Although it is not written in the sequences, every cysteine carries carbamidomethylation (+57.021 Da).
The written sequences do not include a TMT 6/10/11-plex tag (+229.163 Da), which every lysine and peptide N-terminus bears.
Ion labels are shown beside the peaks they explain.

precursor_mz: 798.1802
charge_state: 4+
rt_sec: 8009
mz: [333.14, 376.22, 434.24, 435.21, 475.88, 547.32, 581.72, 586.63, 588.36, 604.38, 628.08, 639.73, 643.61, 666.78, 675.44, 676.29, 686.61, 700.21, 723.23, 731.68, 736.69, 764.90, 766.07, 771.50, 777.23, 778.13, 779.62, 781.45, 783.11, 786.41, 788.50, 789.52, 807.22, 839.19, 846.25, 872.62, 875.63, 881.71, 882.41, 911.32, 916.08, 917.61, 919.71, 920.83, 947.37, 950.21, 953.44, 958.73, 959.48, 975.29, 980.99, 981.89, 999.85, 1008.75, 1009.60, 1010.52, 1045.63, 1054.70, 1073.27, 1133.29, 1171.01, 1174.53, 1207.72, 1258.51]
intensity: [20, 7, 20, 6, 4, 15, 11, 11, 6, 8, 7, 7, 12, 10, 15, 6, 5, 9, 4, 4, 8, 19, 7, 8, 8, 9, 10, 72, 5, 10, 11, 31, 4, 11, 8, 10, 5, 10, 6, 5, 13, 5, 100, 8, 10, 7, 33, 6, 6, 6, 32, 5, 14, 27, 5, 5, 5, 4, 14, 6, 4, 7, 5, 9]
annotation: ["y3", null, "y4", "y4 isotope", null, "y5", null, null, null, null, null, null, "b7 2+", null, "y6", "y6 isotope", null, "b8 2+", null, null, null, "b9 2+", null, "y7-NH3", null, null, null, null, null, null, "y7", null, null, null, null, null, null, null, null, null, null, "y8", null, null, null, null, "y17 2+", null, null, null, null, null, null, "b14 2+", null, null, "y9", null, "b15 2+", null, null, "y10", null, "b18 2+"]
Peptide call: KEVNQDILENTSSVEQELQITTGR [confident]
Chemical formula: C129[13C]8H231N35[15N]2O49; Error: -0.4 ppm; Explained intensity: 31%; Bond coverage: 11 of 23; From protein: Protein ELYS (AHCTF1, Q8WYP5); Position in protein: 1816-1839; Taxon: Homo sapiens; Measured neutral mass: 3188.692 Da; Order not fixed by the main ion series: K1-I7, N10-V14, T22-R24

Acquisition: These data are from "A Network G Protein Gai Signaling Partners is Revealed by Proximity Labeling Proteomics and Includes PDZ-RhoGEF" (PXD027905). Origin (species): Homo sapiens. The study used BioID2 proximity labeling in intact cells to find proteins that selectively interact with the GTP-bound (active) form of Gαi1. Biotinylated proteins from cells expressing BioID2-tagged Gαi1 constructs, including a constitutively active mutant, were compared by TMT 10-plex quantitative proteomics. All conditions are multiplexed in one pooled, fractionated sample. Proteins were proteolysed with trypsin. Setup: Orbitrap Fusion, CID. Low-resolution MS/MS; allow 0.5 m/z on fragment masses.